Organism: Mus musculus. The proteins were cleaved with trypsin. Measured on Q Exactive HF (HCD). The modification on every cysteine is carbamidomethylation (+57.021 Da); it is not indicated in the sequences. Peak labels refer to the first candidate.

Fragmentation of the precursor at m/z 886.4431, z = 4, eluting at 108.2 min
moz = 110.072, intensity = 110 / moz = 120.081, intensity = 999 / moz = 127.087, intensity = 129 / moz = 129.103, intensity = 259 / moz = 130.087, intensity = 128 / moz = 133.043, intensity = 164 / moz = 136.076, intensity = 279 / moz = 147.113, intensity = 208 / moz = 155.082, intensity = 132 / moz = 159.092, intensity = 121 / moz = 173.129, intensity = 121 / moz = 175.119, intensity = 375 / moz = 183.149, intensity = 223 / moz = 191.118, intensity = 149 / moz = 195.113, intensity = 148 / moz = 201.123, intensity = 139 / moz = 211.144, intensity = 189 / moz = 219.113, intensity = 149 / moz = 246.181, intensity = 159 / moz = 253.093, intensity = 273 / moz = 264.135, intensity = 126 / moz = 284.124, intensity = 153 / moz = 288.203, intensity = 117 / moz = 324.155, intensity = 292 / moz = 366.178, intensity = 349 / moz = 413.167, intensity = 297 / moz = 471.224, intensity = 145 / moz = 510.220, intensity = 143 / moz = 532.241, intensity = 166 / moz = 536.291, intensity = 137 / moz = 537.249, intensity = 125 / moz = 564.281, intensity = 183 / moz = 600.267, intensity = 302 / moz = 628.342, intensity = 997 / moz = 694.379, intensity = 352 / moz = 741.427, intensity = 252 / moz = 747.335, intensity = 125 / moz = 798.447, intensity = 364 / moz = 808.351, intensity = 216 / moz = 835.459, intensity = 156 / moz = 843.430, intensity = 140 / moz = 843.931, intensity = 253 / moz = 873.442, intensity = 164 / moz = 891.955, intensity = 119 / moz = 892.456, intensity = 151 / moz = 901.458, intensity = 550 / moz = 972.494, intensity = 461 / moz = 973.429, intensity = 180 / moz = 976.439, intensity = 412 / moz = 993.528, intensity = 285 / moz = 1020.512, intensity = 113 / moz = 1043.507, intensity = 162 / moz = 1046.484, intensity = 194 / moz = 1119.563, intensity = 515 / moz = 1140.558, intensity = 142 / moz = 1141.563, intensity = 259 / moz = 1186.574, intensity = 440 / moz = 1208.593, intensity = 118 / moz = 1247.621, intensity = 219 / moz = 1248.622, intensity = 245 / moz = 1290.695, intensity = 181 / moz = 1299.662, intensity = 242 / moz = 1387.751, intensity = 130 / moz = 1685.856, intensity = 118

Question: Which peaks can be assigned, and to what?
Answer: 175.119: y1, 628.342: y5, 741.427: y6, 901.458: y7, 972.494: y8, 1119.563: y9, 1247.621: y10, 1685.856: y14, 843.430: y14++, 891.955: y15++, 253.093: b2, 366.178: b3, 564.281: b5, 976.439: b9, 537.249: b10++, 1186.574: b11, 1299.662: b12, 127.087: int(PG-CO), 155.082: int(PG), 183.149: int(LP-CO), 191.118: int(FA-CO), 195.113: int(PP), 211.144: int(LP), 219.113: int(FA), 284.124: int(PGE), 413.167: int(PGEE), 510.220: int(PGEEP), 536.291: int(PPPMI), 110.072: imm. H, 120.081: imm. F, 133.043: imm. C(cam), 843.931: y14++ isotope, 892.456: y15++ isotope, 1248.622: y10 isotope

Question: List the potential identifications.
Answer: DHLPTPGEEPLILMCGPPPMIQFACLPNLER, very high

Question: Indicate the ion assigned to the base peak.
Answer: m/z 120.081 is identified as imm. F, representing the immonium ion of phenylalanine.

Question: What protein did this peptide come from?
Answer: NADH-cytochrome b5 reductase 3 (Cyb5r3, Q9DCN2), residues 260 to 290.

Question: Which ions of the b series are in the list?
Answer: b2, b3, b5, b9, b10, b11 and b12.

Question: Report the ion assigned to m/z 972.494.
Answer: m/z 972.494 is y8: the last 8 residues (ACLPNLER), charge 1+.